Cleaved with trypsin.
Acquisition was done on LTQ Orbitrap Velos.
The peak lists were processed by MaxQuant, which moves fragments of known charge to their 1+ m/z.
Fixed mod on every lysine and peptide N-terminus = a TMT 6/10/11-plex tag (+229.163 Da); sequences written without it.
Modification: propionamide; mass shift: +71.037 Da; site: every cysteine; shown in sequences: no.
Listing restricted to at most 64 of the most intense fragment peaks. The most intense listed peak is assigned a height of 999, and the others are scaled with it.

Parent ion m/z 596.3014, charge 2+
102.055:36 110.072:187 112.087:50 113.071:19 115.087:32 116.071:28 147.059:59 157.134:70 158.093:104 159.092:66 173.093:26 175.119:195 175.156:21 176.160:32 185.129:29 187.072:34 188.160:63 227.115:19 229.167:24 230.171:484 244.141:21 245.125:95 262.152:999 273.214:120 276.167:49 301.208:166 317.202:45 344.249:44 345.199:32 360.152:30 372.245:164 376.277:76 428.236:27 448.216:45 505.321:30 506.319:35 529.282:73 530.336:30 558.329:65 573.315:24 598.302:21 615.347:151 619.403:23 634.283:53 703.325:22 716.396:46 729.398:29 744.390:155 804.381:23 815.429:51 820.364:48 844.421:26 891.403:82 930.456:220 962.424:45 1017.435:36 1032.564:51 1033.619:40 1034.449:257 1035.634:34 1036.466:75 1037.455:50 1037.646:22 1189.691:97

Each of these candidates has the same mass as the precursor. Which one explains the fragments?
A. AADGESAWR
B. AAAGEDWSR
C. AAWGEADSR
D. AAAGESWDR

AAWGEADSR, candidate C. Counting the matched b and y ions gives 5 for A, 7 for B, 13 for C and 5 for D.

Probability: 0.99
Annotated peaks: 262.152 (y2), 230.171 (whole tag), 930.456 (b7), 175.119 (y1), 301.208 (b1), 372.245 (b2), 744.390 (b5), 615.347 (b4), 273.214 (a1), 158.093 (y1-17), 245.125 (y2-17), 891.403 (y8), 159.092 (immonium W), 558.329 (b3), 634.283 (y6), 815.429 (b6), 112.087 (immonium R-17), 820.364 (y7), 716.396 (a5), 448.216 (y4), 344.249 (a2), 102.055 (immonium E), 187.072 (internal GE), 360.152 (y3-17), 244.141 (y2-18)